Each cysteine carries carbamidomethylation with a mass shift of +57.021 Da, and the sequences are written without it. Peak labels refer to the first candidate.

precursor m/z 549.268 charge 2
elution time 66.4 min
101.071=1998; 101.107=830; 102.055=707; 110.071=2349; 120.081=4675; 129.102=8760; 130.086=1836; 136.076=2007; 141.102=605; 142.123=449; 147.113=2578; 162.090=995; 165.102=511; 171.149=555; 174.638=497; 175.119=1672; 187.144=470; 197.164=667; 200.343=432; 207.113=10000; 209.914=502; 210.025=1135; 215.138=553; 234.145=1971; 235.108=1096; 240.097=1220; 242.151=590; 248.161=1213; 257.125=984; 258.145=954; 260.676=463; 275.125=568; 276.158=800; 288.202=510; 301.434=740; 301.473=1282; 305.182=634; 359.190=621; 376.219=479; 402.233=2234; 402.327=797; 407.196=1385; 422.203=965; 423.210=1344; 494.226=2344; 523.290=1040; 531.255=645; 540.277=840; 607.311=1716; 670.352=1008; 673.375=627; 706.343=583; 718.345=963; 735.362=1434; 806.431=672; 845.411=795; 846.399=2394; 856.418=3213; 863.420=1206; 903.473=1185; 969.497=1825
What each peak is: y1 +K = 147.113 | y2 +E = 276.158 | y3 +M = 407.196 | y4 +S = 494.226 | y5 +L = 607.311 | y6 +Q = 735.362 | y7 +Q = 863.420 | b2 +SF = 235.108 | y1-H2O = 129.102 | y1-NH3 = 130.086 | y2-H2O = 258.145 | y6-NH3 = 718.345 | y6-H2O²⁺ = 359.190 | y7-H2O = 845.411 | y7-NH3 = 846.399 | y7-H2O²⁺ = 423.210 | a2 = 207.113 | internal-QL = 242.151 | internal-QQ = 257.125 | imm(Q) = 101.071 | imm(K) = 101.107 | imm(E) = 102.055 | imm(F) = 120.081
Best match: SFQQLSMEK
Confidence: almost certain, 99%
Close rivals: none
Modified residues: none; Elemental formula: C47H76N12O16S; Monoisotopic mass: 1096.5223 Da; Matched intensity: 57%; Backbone bonds with an ion: 7 of 8; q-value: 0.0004; From protein: Transforming, acidic coiled-coil containing protein 1 (TACC1, A0A0B8RVF7); Observed mass: 1096.521 Da; Order not fixed by the main ion series: S1-F2

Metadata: The sample material stems from Sus scrofa domesticus. Enzyme used for proteolysis: trypsin. Acquisition: HCD on Q Exactive HF.